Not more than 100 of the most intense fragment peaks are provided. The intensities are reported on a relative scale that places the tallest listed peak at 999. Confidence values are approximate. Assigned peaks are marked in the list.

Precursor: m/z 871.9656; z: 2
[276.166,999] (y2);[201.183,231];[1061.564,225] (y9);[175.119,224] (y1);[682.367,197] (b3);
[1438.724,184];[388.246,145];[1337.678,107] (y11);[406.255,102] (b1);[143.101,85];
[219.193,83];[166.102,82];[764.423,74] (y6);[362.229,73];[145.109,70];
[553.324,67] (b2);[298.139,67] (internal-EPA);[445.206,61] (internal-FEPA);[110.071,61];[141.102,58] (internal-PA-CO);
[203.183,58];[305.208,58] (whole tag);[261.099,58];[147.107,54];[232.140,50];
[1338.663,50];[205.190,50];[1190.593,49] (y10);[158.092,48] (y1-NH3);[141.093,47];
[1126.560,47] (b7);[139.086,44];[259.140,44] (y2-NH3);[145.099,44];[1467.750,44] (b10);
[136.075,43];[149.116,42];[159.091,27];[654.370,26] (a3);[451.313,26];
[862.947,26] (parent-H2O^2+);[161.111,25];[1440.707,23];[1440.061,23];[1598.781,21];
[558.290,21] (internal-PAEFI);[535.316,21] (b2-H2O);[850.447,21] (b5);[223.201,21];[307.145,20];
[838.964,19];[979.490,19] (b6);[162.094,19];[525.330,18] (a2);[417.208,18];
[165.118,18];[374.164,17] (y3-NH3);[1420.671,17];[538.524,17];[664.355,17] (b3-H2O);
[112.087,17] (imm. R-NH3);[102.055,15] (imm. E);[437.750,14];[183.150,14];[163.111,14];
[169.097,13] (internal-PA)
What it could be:
1) [iTRAQ8plex]-TFEPAEFIIDTR, firm, 99%
Molecular formula: C73[13C]7H123N18[15N]O24; Calculated monoisotopic mass: 1741.9194 Da; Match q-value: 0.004; Specificity: one end was not made by the enzyme; Stretches of unproven order: P4-A5, I8-D10

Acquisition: Protein cleavage by trypsin. The peptides were measured on Q Exactive.